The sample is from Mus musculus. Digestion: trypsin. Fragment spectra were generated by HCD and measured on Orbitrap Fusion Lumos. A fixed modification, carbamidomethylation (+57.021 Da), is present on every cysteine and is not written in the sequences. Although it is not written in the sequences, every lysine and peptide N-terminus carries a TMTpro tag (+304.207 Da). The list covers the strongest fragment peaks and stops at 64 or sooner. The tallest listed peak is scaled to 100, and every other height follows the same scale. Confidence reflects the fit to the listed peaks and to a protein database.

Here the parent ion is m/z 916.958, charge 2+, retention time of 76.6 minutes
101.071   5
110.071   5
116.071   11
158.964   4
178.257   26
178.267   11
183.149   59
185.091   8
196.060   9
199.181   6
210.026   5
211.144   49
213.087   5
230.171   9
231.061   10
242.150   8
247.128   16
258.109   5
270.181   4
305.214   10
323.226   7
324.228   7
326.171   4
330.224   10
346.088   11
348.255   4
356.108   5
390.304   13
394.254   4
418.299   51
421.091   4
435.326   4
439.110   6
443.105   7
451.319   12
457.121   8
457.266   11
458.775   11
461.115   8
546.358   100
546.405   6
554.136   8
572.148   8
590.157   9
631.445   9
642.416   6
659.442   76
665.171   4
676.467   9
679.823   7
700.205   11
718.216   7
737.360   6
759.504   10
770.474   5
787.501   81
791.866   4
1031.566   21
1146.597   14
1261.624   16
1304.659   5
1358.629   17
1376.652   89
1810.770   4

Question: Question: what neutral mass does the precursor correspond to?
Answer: The m/z less the proton mass (1.00728), all multiplied by 2, is 1831.901 Da.

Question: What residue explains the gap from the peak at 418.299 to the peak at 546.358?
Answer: The separation is 128.059, consistent with glutamine (Q) at residue mass 128.059.

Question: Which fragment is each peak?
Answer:
mz,ion
247.13,y2
457.27,y4
418.30,b1
546.36,b2
659.44,b3
787.50,b4
1031.57,b6
1146.60,b7
1261.62,b8
1376.65,b9
642.42,b3-NH3
770.47,b4-NH3
1358.63,b9-H2O
390.30,a1
631.45,a3
759.50,a4
183.15,PL-CO internal
185.09,DP-CO internal
211.14,PL internal
213.09,DP internal
231.06,DD internal
242.15,QL internal
258.11,QE internal
324.23,PLI internal
326.17,DPL internal
346.09,DDD internal
461.12,DDDD internal
101.07,imm Q
305.21,tag ion

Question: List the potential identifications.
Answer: LQLQEDDDDPLID [firm, 99%]

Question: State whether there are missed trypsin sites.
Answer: None were missed.

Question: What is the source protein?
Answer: Bis(5'-adenosyl)-triphosphatase enpp4 (Enpp4, Q8BTJ4), residues 444 to 456.

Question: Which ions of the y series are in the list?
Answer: y2 and y4.

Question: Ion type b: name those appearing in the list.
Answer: b1, b2, b3, b4, b6, b7, b8 and b9.